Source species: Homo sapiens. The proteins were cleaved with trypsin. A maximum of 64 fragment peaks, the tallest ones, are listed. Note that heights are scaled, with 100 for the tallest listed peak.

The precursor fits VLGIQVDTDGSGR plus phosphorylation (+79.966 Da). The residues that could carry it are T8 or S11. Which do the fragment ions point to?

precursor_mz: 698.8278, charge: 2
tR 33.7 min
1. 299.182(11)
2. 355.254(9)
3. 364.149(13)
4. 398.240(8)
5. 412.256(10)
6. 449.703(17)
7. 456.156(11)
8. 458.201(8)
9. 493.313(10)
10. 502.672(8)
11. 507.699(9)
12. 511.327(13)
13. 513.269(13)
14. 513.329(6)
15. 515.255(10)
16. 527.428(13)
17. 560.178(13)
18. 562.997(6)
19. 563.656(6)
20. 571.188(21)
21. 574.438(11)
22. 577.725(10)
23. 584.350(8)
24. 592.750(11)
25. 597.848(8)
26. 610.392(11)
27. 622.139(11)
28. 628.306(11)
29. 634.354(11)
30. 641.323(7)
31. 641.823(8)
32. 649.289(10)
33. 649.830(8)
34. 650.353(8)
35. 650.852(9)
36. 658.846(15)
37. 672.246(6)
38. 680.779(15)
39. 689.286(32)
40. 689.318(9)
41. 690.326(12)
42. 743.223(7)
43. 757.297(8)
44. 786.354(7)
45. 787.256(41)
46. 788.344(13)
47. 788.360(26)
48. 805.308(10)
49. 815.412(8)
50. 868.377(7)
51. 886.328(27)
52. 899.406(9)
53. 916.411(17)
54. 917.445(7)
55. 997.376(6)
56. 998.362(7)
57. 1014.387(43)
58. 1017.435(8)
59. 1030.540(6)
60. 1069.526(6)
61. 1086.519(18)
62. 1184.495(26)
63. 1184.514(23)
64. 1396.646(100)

The modification sits at S11, so the peptide is VLGIQVDTDGS(ph)GR. The ions y4 at 456.156 and y5 at 571.188 fit S11 and not T8.

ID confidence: 0.98
Assigned peaks: int(GIQV) 398.240; int(LGIQ) 412.256; y4 456.156; b5-H2O 493.313; y9 2+ 507.699; b5 511.327; y10-H3PO4 2+ 515.255; y5 571.188; y11 2+ 592.750; b6 610.392; y12 2+ 649.289; precursor-H3PO4 2+ 649.830; y7-H3PO4 689.286; y7 787.256; y8-H3PO4 788.360; y8 886.328; y9-H3PO4 916.411; y9 1014.387; y11-H3PO4 1086.519; y11 1184.495; precursor 1396.646